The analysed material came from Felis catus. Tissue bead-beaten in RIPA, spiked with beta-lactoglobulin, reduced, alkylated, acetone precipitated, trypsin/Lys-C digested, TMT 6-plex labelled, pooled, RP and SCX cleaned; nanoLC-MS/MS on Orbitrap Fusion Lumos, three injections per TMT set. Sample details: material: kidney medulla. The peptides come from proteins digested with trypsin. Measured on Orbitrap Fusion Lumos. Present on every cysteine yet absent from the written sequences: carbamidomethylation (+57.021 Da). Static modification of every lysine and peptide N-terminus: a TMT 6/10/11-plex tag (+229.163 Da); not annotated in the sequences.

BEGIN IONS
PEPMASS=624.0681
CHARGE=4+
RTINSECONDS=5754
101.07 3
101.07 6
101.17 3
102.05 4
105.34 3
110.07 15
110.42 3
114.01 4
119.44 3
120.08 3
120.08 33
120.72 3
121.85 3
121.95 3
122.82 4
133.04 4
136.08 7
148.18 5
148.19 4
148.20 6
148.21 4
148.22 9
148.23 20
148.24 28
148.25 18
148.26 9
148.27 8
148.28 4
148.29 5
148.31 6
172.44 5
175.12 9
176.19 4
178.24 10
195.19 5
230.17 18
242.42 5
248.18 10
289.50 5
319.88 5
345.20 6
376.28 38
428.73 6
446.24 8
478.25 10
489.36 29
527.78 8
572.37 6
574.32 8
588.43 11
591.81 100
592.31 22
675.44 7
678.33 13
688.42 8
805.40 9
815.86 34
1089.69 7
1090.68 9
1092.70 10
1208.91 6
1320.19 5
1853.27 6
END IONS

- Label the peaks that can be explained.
  101.07: imm. Q; 102.05: imm. E; 110.07: imm. H; 120.08: imm. F; 133.04: imm. C(cam); 230.17: intact tag; 376.28: y1; 478.25: b6^2+; 489.36: y2; 527.78: b7^2+; 588.43: y3; 592.31: b8^2+; 678.33: b10^2+; 815.86: b12^2+

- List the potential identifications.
  QLM(ox)EHAVEGDCDFQVLK (confidence 0.99)

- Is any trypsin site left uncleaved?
  No, none.